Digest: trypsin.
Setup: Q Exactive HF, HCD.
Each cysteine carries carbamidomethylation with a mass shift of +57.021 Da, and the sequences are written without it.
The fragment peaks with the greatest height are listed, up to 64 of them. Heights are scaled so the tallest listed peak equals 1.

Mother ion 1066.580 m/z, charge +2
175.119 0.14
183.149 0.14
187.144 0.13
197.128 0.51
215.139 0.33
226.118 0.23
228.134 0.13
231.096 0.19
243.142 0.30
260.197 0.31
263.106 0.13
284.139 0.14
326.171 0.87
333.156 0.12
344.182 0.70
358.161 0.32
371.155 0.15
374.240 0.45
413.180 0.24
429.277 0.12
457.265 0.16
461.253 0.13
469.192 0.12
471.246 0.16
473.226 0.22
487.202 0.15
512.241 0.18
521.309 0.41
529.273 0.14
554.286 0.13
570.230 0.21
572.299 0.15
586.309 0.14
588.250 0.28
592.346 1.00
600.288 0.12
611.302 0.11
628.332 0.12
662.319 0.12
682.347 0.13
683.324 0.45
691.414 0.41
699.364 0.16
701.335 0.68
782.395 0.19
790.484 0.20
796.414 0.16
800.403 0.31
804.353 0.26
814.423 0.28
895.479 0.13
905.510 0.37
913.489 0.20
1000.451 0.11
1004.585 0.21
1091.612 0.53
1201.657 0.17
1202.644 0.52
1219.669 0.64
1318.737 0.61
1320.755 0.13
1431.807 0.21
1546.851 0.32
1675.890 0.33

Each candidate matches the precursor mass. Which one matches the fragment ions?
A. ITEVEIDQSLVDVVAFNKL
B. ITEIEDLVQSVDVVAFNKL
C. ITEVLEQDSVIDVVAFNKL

B
Ion matches (b and y): 12 for A, 20 for B and 9 for C.

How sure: 0.99
Peak labels: 187.144: a2; 197.128: b2-H2O; 215.139: b2; 228.134: internal VQ; 231.096: internal TE; 260.197: y2; 326.171: b3-H2O; 333.156: internal AFN; 344.182: b3; 358.161: internal IED; 374.240: y3; 457.265: b4; 461.253: internal AFNK; 471.246: internal IEDL; 473.226: internal TEIE; 487.202: internal EIED; 521.309: y4; 586.309: b5; 592.346: y5; 683.324: b6-H2O; 691.414: y6; 701.335: b6; 790.484: y7; 796.414: b7-H2O; 814.423: b7; 895.479: b8-H2O; 905.510: y8; 913.489: b8; 1004.585: y9; 1091.612: y10; 1201.657: y11-H2O; 1202.644: y11-NH3; 1219.669: y11; 1318.737: y12; 1546.851: y14; 1675.890: y15